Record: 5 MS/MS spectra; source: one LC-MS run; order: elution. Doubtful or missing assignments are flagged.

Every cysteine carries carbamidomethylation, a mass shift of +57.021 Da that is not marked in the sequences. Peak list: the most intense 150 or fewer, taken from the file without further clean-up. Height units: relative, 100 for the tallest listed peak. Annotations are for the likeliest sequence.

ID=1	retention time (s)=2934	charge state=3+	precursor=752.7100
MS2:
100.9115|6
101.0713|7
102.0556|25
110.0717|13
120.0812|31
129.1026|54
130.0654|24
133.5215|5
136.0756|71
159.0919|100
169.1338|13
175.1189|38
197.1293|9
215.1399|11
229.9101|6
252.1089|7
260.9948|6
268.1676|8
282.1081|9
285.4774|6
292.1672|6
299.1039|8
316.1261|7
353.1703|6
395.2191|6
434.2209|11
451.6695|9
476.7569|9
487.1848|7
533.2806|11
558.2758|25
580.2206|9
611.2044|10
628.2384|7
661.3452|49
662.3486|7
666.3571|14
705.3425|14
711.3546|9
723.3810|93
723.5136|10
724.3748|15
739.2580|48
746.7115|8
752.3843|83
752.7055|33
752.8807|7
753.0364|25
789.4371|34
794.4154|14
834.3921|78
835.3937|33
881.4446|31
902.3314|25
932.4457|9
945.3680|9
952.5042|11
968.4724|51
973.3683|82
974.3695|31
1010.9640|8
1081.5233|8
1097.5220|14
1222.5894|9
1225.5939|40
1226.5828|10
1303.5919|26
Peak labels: 175.1189 (y1 +R), 434.2209 (y3 +MQ), 533.2806 (y4 +V), 661.3452 (y5 +Q), 789.4371 (y6 +K), 395.2191 (y6 2+), 952.5042 (y7 +Y), 476.7569 (y7 2+), 1081.5233 (y8 +E), 1225.5939 (y10 +GS), 711.3546 (y12 2+ +PV), 558.2758 (b4), 705.3425 (b5 +F), 353.1703 (b5 2+), 834.3921 (b6 +E), 1303.5919 (b11), 968.4724 (b16-NH3 2+), 746.7115 (parent-NH3 3+), 169.1338 (internal PV-CO), 197.1293 (internal PV), 101.0713 (imm Q), 102.0556 (imm E), 120.0812 (imm F), 136.0756 (imm Y), 159.0919 (imm W), 662.3486 (y5 13C), 835.3937 (b6 13C)
Top candidate: RTNWFEPVGSEYKQVMQR picked at isotope +1 (99%)
Molecular formula: C100H151N29O29S
Matched intensity: 48%
Residues whose order the peaks leave open: R1-W4, P7-V8, G9-S10, M16-Q17

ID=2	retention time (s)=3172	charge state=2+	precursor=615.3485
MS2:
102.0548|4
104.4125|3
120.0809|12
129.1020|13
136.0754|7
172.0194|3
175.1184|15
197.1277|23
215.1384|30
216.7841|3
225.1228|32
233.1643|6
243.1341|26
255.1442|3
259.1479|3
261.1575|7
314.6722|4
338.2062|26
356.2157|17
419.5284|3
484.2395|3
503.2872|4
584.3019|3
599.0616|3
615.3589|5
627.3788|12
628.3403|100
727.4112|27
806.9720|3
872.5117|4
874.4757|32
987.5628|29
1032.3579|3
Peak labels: 175.1184 (y1 +R), 628.3403 (y6), 314.6722 (y6 2+), 727.4112 (y7 +V), 874.4757 (y8 +F), 987.5628 (y9 +L), 243.1341 (b2 +(ac)-SI), 356.2157 (b3 +L), 503.2872 (b4 +F), 255.1442 (y2-NH3), 225.1228 (b2-H2O), 338.2062 (b3-H2O), 102.0548 (a1), 215.1384 (a2), 197.1277 (internal VP), 233.1643 (internal LF-CO), 261.1575 (internal LF), 120.0809 (imm F)
Top candidate: (ac)-SILFVPTSAPR (85%)
Molecular formula: C57H92N14O16
Matched intensity: 85%
Residues whose order the peaks leave open: S1-I2, P6-P10

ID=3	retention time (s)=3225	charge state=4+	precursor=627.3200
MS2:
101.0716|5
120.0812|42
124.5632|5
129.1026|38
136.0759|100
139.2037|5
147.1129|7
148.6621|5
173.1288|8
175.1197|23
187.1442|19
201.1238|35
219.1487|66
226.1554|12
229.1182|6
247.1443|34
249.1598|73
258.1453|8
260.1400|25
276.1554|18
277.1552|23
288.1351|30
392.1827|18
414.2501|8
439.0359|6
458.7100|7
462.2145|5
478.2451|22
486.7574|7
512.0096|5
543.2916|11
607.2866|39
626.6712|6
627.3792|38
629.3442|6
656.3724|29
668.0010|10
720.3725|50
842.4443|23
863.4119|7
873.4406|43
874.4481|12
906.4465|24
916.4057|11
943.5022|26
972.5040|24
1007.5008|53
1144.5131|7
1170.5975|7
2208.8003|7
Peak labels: 147.1129 (y1 +K), 276.1554 (y2 +E), 873.4406 (y8), 972.5040 (y9 +V), 486.7574 (y9 2+), 543.2916 (y10 2+ +I), 277.1552 (b2 +YL), 392.1827 (b3 +D), 129.1026 (y1-H2O), 258.1453 (y2-H2O), 478.2451 (y9-NH3 2+), 249.1598 (a2), 136.0759 (imm Y), 874.4481 (y8 13C)
Top candidate: YLDIPKM(ox)LDAEDIVGTARPDEK picked at isotope +1 (75%); alternatively YLDIP(ox)KMLDAEDIVGTARPDEK picked at isotope +1 (10%)

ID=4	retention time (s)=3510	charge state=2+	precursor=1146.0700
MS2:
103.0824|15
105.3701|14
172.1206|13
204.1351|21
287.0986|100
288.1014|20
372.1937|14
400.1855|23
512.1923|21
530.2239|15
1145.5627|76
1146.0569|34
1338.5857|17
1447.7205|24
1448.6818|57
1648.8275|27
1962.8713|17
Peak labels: 204.1351 (y2 +GK), 1648.8275 (y15), 287.0986 (b3 +DGN), 400.1855 (b4 +I), 512.1923 (b5-NH3), 1145.5627 (parent 2+), 288.1014 (b3 13C), 1146.0569 (parent 2+ 13C)
Top candidate: DGNIEITVGSDMKN(deam)QIEQLGK picked at isotope +1 (50%); alternatively DGNIEITVGSDMKNQIEQLGK picked at isotope +2 (15%); alternatively DGNIEITVGSDMKNQ(deam)IEQLGK picked at isotope +1 (10%); alternatively DGNIEITVGSDMKNQIEQ(deam)LGK picked at isotope +1 (10%)

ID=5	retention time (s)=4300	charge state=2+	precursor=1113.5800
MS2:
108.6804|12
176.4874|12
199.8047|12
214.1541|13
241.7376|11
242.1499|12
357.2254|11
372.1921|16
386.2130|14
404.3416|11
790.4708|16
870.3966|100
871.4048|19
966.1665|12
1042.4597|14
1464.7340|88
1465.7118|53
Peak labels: 386.2130 (y4), 870.3966 (y8), 1464.7340 (y14), 242.1499 (b2 +QL), 372.1921 (b3-NH3), 214.1541 (a2), 871.4048 (y8 13C)
Top candidate: QLFSSVVPVLLGDPEEEPGGR picked at isotope +1 (90%)
Molecular formula: C99H157N25O33
Matched intensity: 61%
Residues whose order the peaks leave open: Q1-L2, F3-V7, P8-D13, P14-E17, P18-R21

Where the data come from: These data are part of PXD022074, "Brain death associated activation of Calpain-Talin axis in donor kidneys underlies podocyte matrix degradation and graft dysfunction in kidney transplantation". organism=Homo sapiens. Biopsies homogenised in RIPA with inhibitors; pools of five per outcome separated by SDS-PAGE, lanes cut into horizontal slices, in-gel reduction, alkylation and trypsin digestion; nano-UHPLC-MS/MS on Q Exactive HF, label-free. Recorded for this sample: run type: fraction series; material: kidney cortex biopsy, pooled; fraction: gel slice 08. The proteins were cleaved with trypsin. Instrument | Q Exactive HF.